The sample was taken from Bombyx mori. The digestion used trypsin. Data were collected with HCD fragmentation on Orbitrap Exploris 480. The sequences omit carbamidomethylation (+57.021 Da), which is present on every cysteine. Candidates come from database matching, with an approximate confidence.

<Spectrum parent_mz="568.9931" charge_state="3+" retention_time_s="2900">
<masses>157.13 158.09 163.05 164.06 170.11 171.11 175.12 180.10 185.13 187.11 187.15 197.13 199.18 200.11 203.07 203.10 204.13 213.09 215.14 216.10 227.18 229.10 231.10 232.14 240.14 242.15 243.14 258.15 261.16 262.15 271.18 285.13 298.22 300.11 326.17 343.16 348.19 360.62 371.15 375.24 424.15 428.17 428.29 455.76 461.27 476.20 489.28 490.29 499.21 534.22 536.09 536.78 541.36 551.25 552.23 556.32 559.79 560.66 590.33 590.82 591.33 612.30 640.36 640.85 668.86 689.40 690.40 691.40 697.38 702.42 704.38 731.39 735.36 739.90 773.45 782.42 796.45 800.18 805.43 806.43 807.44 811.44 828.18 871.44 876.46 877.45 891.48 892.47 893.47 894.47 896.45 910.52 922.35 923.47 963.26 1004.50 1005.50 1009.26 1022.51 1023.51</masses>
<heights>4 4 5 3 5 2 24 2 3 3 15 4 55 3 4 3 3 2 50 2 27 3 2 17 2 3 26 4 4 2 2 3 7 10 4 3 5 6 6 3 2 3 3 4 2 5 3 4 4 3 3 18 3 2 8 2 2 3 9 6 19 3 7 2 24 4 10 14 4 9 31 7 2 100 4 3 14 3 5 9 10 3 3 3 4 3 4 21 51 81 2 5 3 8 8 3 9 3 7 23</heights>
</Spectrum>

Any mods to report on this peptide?
The answer is no.

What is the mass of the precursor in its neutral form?
Applying (m/z − 1.00728) × 3 yields 1703.957 Da.

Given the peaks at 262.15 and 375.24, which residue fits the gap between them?
The step is 113.09; leucine or isoleucine (L/I) has residue mass 113.08 and matches it.

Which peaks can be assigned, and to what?
158.09: y1-NH3, 175.12: y1, 199.18: a2, 200.11: int(AAG), 227.18: b2, 240.14: int(GVT-H2O), 258.15: int(GVT), 262.15: y2, 298.22: b3, 375.24: y3, 590.82: y10^2, 668.86: y12^2, 697.38: y6, 704.38: y13^2, 731.39: y14-NH3^2, 739.90: y14^2, 796.45: y15^2, 923.47: y8

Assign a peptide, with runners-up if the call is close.
LLAAGVTRPEGHQLSR (0.99)

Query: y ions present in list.
y1, y2, y3, y6, y8, y10, y12, y13, y14 and y15.